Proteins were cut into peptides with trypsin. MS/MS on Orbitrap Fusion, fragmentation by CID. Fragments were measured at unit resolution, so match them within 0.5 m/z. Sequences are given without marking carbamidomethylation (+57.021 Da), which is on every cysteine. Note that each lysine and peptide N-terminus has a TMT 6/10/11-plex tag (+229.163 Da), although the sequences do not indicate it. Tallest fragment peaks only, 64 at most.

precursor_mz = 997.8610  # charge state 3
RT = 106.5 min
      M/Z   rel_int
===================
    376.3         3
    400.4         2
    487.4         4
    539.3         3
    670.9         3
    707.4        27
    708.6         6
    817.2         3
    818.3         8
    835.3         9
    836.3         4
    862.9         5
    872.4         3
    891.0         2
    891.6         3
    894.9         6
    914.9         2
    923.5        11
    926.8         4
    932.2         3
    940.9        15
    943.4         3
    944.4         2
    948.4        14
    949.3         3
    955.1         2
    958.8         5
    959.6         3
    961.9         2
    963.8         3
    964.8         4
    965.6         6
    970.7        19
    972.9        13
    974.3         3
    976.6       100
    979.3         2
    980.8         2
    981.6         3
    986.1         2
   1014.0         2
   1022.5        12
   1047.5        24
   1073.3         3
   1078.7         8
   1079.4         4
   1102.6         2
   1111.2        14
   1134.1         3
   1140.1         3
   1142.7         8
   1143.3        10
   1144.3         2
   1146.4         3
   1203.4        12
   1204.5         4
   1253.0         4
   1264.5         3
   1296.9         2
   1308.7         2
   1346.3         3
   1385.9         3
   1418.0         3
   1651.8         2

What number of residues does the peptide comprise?
Peptide length = 23 residues.

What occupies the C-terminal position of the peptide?
Lysine, symbol K.

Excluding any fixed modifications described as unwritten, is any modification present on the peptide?
Yes, the following: oxidation on M7.

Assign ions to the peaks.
{"y1 +K": 376.3, "y2 +Y": 539.3, "y4 +PA": 707.4, "y5 +Q": 835.3, "y6 +I": 948.4, "y7 +V": 1047.5, "y9 +GV": 1203.4, "y10^2 +H": 670.9, "y18^2": 1140.1, "y20^2 +PE": 1253.0, "y22^2 +VS": 1346.3, "b7": 974.3, "b8 +V": 1073.3, "b13": 1651.8, "b14^2 +H": 894.9, "b15^2 +G": 923.5, "b16^2 +V": 972.9, "b17^2 +V": 1022.5, "b19^2 +IQ": 1143.3, "b22^2 +PAY": 1308.7, "y5-NH3": 818.3, "y5 13C": 836.3, "y6 13C": 949.3}

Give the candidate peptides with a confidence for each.
AVSPENM[Oxidation]VTFSENHGVVIQPAYK
Conf.: 99%

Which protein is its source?
OX-2 membrane glycoprotein (CD200, P41217), residues 69 to 91.

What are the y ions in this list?
y1, y2, y4, y5, y6, y7, y9, y10, y18, y20 and y22.